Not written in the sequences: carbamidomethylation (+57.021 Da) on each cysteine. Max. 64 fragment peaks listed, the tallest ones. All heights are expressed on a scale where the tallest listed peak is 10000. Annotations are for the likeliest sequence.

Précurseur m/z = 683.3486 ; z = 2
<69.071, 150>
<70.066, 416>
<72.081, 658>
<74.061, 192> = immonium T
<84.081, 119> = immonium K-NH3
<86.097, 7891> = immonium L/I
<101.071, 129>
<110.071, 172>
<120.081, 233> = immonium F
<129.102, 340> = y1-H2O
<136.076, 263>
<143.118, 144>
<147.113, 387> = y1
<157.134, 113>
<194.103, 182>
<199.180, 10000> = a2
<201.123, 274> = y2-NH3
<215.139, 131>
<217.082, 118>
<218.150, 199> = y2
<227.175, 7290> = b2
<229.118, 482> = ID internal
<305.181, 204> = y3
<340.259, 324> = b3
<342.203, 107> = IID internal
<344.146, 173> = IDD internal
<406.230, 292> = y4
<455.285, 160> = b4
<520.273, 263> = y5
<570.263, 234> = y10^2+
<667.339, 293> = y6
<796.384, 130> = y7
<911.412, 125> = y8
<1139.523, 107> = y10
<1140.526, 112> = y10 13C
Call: IIIDDEFNTSAK (99%)
Share of listed intensity explained: 92% | Backbone bonds with an ion: 10 of 11 | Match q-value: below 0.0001 | Species: Cryptococcus neoformans

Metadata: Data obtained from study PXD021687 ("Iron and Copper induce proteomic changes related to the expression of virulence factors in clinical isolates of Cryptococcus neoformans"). The biological material was derived from Cryptococcus neoformans VNI. Sample details: strain: clinical isolate 2807 (VNI); material: cytoplasmic protein extract of yeast cells; medium: minimal medium. Protease: trypsin. Tandem mass spectra were obtained on Q Exactive HF.